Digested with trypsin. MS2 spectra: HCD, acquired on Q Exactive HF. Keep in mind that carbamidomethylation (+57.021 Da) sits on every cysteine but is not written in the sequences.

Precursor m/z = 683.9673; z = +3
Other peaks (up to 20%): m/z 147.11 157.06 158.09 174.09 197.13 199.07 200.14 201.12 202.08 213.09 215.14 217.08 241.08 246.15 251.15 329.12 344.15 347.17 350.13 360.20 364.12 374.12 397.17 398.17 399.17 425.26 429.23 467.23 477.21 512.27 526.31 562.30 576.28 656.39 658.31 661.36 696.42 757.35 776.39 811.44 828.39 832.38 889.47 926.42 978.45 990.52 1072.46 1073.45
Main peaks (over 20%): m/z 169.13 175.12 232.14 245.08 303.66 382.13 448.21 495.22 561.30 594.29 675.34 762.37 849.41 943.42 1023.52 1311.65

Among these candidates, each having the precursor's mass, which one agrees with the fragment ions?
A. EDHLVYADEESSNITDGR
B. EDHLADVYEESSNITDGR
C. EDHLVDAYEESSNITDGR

Option A: EDHLVYADEESSNITDGR. Compare the matched b and y ions: 18 for A, 15 for B and 16 for C.

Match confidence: 99%
Assigned peaks: 158.09 [y1-NH3] | 174.09 [y3(2+)] | 175.12 [y1] | 197.13 [internal-IT-H2O] | 202.08 [internal-SN] | 215.14 [internal-IT] | 217.08 [a2] | 232.14 [y2] | 245.08 [b2] | 251.15 [internal-HL] | 347.17 [y3] | 350.13 [internal-YAD] | 364.12 [b3-H2O] | 374.12 [internal-DEE] | 382.13 [b3] | 448.21 [y4] | 467.23 [a4] | 477.21 [b4-H2O] | 495.22 [b4] | 561.30 [y5] | 576.28 [b5-H2O] | 594.29 [b5] | 658.31 [y6-NH3] | 675.34 [y6] | 757.35 [b6] | 762.37 [y7] | 828.39 [b7] | 832.38 [y8-NH3] | 849.41 [y8] | 943.42 [b8] | 978.45 [y9] | 1072.46 [b9]